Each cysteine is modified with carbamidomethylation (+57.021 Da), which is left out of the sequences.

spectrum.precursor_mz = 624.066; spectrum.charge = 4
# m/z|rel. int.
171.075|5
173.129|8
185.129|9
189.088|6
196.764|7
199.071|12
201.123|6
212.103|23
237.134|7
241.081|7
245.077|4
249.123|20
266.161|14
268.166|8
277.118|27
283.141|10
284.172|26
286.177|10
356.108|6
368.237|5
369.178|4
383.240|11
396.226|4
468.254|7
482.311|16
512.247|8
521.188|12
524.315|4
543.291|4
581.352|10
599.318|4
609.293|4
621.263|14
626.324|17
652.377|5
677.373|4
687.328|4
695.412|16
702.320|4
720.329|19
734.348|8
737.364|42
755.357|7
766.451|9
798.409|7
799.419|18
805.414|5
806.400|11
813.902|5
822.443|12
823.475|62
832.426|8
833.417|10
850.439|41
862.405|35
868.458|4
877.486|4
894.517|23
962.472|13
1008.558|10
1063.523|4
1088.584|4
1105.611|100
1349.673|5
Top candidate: ESAGKGPQIFEEDPNAGANVVVHK, 99%
Formula: C108H169N31O37
Backbone bonds with an ion: 12 of 23
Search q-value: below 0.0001
Source protein: Mitochondrial import inner membrane translocase subunit TIM44 (SMACR_02949, A0A8S9A338)
Taxon: Sordaria macrospora
Precursor neutral mass: 2492.235 Da
Residues the ladder does not order: E1-Q8, F10-E11, E12-D13, N19-V20, H23-K24
Peak annotations: a2+ at 189.088 | b2-H2O+ at 199.071 | int. PN at 212.103 | int. VH at 237.134 | int. ED at 245.077 | int. FE-CO at 249.123 | y2-H2O+ at 266.161 | int. FE at 277.118 | int. GPQ at 283.141 | y2+ at 284.172 | b8-H2O++ at 369.178 | y3+ at 383.240 | int. GPQI at 396.226 | y4+ at 482.311 | b6-H2O+ at 512.247 | int. FEED at 521.188 | b7-H2O+ at 609.293 | y6+ at 695.412 | b14-H2O++ at 734.348 | b8-H2O+ at 737.364 | b8+ at 755.357 | y7+ at 766.451 | y8+ at 823.475 | b9-H2O+ at 850.439 | b9+ at 868.458 | y9-NH3+ at 877.486 | y9+ at 894.517 | y10+ at 1008.558 | y11-NH3+ at 1088.584 | y11+ at 1105.611 | y13+ at 1349.673

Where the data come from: Sampled organism(s): Sordaria macrospora. The sample: strain: R19027 (wild type); genotype: wild type; genome: PRJNA391581; material: mycelium; time: 7 days; medium: BMM liquid medium; method: trypsin digestion, pH 8. Protease used: trypsin.